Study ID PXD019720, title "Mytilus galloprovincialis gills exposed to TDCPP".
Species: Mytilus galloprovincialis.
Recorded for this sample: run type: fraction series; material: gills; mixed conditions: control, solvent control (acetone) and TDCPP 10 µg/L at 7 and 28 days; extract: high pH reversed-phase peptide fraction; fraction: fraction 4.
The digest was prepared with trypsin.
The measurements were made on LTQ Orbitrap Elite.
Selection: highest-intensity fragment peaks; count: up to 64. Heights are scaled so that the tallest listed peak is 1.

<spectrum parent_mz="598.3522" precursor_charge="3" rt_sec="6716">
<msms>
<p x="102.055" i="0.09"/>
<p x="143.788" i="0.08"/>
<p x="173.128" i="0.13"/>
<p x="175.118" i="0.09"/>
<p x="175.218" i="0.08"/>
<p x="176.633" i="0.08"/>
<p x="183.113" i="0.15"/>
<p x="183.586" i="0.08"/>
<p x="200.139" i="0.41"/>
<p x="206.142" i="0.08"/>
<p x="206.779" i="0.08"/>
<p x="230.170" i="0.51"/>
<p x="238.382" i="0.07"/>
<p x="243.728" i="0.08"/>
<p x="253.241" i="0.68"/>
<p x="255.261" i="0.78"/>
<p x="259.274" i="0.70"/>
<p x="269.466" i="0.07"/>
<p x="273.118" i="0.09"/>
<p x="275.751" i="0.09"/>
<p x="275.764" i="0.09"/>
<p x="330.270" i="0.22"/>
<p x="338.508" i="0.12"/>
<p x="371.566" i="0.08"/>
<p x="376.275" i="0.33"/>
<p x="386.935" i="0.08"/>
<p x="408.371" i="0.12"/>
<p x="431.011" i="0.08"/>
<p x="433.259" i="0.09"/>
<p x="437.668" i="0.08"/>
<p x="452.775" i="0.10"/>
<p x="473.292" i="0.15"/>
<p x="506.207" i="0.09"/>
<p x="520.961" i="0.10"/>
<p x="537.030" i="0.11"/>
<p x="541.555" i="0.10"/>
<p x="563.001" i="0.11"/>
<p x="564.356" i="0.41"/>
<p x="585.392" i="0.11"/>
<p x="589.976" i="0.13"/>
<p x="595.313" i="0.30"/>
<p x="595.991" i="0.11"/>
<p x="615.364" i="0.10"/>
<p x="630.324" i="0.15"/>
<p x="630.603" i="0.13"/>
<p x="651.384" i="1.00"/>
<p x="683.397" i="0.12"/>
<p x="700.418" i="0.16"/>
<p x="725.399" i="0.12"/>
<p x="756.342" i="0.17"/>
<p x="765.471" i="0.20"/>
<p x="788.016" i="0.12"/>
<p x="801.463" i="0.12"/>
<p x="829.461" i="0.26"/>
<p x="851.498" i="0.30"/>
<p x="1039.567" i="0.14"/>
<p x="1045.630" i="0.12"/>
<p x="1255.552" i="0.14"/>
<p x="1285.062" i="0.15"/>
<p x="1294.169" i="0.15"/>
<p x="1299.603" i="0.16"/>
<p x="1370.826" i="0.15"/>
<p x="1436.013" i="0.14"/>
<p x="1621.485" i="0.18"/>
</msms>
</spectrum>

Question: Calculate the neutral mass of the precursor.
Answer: Evaluating 3 × (m/z − 1.00728) gives 1792.035 Da.

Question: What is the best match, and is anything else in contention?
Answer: NLK(+229.16)DELSLSSTK(+229.16)
Estimated probability: 99%
Other candidates: none in contention

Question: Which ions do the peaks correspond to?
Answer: 376.275 is y1; 564.356 is y3; 651.384 is y4; 851.498 is y6; 585.392 is b3; 700.418 is b4; 829.461 is b5; 683.397 is b4-NH3; 200.139 is a2; 801.463 is a5; 102.055 is Imm-E; 230.170 is whole tag

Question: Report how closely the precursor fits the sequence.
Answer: The deviation from the calculated m/z of 598.3522 is 0.0 ppm.

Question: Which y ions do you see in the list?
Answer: y1, y3, y4 and y6.

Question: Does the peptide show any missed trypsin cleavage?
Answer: Yes, 1; the enzyme did not cut after K3.

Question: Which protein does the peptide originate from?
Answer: Mitochondria-eating protein (MGAL_10B062351, A0A8B6E895), residues 270 to 281.